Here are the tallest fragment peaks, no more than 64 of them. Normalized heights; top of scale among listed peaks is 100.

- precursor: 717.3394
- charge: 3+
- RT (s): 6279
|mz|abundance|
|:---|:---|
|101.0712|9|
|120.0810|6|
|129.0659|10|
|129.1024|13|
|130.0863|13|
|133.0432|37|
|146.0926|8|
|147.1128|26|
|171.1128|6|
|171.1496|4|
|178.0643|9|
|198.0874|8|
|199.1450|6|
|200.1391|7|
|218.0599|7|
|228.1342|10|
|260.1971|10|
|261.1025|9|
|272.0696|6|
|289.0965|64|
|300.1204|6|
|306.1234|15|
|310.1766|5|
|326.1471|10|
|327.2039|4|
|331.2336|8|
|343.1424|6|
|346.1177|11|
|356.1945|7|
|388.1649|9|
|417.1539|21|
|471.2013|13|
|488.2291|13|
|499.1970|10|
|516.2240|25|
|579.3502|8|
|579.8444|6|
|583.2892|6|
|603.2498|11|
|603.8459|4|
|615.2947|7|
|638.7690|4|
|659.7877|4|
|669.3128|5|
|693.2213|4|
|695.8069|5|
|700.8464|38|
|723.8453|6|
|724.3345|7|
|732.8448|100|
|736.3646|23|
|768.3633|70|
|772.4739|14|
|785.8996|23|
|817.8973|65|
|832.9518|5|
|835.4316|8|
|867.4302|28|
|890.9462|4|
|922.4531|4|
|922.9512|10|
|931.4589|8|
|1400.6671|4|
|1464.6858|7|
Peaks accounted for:
ion	m/z
a2	101.0712
b2	129.0659
y1-H2O	129.1024
y1-NH3	130.0863
imm C(cam)	133.0432
y1	147.1128
int VA	171.1128
int VV-CO	171.1496
int VV	199.1450
int QV-CO	200.1391
int GC[+57.0215]	218.0599
int QV	228.1342
y2	260.1971
a3	261.1025
b3	289.0965
int PSD	300.1204
int QVV	327.2039
y3	331.2336
int GC[+57.0215]Q	346.1177
int C[+57.0215]QV	388.1649
b4	417.1539
a5	488.2291
b5-NH3	499.1970
b5	516.2240
y10++	583.2892
b6	615.2947
int PSDMM[+15.9949]D	693.2213
y13-CH4SO++	700.8464
y13-H2O++	723.8453
y13-NH3++	724.3345
y13++	732.8448
y14-CH4SO++	736.3646
y14++	768.3633
y7	772.4739
y15-CH4SO++	785.8996
y15++	817.8973
y16-CH4SO++	835.4316
y16++	867.4302
y17-H2O++	922.4531
y17-NH3++	922.9512
y17++	931.4589
y13	1464.6858
Ranking:
1) AGC[+57.0215]QVVAPSDMM[+15.9949]DGRVEAIK (55%)
2) AGC[+57.0215]QVVAPSDM[+15.9949]MDGRVEAIK (45%)
The doubt is over which residue is modified.
Taxon: Homo sapiens

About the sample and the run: The sample was obtained from Homo sapiens. Recorded for this sample: method: Q Exactive, LC-MS/MS. Enzymatic digestion was performed using trypsin. For these spectra the fragmentation method was HCD.